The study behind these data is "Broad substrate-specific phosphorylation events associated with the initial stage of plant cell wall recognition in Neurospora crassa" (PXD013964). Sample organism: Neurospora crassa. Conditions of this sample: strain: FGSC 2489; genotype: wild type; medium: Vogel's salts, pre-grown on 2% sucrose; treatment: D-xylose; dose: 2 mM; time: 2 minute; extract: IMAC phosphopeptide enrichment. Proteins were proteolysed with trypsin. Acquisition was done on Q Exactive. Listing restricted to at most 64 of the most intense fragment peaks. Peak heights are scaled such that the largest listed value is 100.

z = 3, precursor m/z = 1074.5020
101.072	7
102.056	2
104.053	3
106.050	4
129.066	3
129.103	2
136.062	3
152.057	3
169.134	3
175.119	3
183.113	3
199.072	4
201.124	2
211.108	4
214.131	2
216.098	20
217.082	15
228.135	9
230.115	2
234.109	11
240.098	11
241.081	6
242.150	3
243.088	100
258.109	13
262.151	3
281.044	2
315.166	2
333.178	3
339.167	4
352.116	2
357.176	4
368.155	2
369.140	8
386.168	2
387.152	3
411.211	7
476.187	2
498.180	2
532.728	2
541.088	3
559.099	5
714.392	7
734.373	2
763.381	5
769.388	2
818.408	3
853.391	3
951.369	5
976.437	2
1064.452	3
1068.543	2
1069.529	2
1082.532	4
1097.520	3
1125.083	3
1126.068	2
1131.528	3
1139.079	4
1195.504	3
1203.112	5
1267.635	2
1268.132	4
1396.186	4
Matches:
- RGQS(+79.97)GQGAELMPVADRPSTATALQEQEVQS (confidence 90%)
Molecular formula: C128H214N41O52PS
Monoisotopic mass: 3220.4820 Da
Error: +0.7 ppm
Cleavages seen: 8 of 29
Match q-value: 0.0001
Source protein: Uncharacterized protein (NCU00521, Q7SCL6)
Protein positions: 230-259
Organism: Neurospora crassa
Neutral mass: 3220.484 Da
Order taken from the database: R1-G2, Q3-E9, P12-A22, L23-E27
Marked peaks: 106.050 y1, 234.109 y2, 333.178 y3, 214.131 b2, 951.369 b9, 476.187 b9++, 1064.452 b10, 532.728 b10++, 1195.504 b11, 1131.528 b22++, 216.098 y2-H2O, 217.082 y2-NH3, 315.166 y3-H2O, 411.211 b4-H3PO4, 853.391 b9-H3PO4, 1097.520 b11-H3PO4, 818.408 b16-H3PO4++, 1082.532 b22-H3PO4++, 1139.079 b23-H3PO4++, 1203.112 b24-H3PO4++, 1267.635 b25-H3PO4++, 1396.186 b27-H3PO4++, 240.098 int. GAE-H2O, 258.109 int. GAE, 339.167 int. QEV-H2O, 357.176 int. QEV, 368.155 int. QEQ-H2O, 369.140 int. EQE-H2O, 386.168 int. QEQ, 387.152 int. EQE, 101.072 immonium Q, 102.056 immonium E, 104.053 immonium M, 1268.132 b25-H3PO4++ isotope